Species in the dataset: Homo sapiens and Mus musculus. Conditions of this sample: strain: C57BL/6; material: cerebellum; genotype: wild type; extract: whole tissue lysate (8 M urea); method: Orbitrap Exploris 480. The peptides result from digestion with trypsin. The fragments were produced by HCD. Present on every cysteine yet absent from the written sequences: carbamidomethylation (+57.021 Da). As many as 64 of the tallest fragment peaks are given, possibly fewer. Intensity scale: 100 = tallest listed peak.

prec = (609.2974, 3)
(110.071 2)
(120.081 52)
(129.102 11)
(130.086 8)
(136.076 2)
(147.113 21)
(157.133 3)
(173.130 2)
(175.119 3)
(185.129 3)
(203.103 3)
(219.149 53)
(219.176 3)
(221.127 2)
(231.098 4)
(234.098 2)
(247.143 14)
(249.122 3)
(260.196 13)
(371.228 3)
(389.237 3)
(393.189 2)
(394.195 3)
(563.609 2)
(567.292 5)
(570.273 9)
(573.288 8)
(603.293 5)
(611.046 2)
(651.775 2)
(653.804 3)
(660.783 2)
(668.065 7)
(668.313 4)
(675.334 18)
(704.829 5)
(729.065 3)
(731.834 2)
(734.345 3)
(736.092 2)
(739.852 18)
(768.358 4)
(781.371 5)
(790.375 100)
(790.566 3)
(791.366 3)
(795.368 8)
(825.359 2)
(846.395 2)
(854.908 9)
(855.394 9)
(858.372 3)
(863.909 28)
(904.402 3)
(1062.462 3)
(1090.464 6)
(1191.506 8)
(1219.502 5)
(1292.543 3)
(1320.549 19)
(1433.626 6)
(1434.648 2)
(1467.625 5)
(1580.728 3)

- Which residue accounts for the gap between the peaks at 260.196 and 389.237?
  The two peaks differ by 129.041; this matches glutamate (E), residue mass 129.043.

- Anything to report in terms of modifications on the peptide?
  No, none to report.

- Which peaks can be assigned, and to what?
  147.11 = y1 +K, 260.20 = y2 +I, 389.24 = y3 +E, 567.29 = y10++, 675.33 = y12++ +SE, 739.85 = y13++ +E, 790.38 = y14++ +T, 863.91 = y15++ +F, 247.14 = b2 +VF, 129.10 = y1-H2O, 130.09 = y1-NH3, 371.23 = y3-H2O, 781.37 = y14-H2O++, 854.91 = y15-H2O++, 855.39 = y15-NH3++, 219.15 = a2, 603.29 = p-H2O+++, 203.10 = internal TE-CO, 221.13 = internal FT-CO, 231.10 = internal TE, 249.12 = internal FT, 120.08 = imm(F)

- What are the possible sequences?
  VFTESEERTASAEEIK
Conf.: high, 99%